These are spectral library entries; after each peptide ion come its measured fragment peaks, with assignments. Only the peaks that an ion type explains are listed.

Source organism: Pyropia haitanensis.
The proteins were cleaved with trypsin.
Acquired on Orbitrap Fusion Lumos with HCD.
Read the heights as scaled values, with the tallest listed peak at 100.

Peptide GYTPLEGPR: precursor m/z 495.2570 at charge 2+
136.075	12	immonium Y
175.119	6	y1
183.149	7	internal PL-CO
193.096	49	a2
211.143	6	internal PL
221.092	24	b2
322.140	10	b3
329.192	24	y3
334.690	39	y6²⁺
376.209	16	y7-H2O²⁺
385.211	8	y7²⁺
458.235	30	y4
571.321	25	y5
668.374	100	y6
769.426	23	y7
Posterior probability: 99%